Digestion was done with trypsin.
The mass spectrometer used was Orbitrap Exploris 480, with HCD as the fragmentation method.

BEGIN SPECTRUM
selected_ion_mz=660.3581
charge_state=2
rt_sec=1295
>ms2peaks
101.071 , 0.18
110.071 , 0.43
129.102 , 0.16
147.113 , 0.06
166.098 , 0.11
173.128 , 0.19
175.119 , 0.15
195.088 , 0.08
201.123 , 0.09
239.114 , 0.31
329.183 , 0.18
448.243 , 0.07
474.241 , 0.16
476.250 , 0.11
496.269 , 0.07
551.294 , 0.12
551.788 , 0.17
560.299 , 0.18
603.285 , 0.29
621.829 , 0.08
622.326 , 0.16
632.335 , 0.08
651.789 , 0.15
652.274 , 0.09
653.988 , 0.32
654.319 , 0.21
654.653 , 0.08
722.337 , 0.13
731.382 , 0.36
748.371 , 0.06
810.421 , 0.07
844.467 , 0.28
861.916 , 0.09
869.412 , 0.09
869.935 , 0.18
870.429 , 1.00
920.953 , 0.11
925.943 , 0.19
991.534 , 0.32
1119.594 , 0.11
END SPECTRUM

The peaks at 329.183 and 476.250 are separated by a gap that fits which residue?
Difference 147.067, in line with phenylalanine (F) (residue mass 147.068).

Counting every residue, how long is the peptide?
11 residues in total.

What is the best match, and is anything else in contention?
1) SLQFLKEGNQR, secure, 99%

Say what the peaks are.
| m/z | ion |
|---|---|
| 731.382 | y6 |
| 991.534 | y8 |
| 603.285 | y5 |
| 844.467 | y7 |
| 173.128 | a2 |
| 101.071 | imm. Q |
| 560.299 | y9++ |
| 329.183 | b3 |
| 551.788 | y9-NH3++ |
| 474.241 | y4 |
| 175.119 | y1 |
| 551.294 | y9-H2O++ |
| 476.250 | b4 |
| 1119.594 | y9 |
| 201.123 | b2 |
| 496.269 | y8++ |

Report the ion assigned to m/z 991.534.
The peak at m/z 991.534 is y8: the last 8 residues (FLKEGNQR), charge 1+.

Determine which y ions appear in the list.
y1, y4, y5, y6, y7, y8 and y9.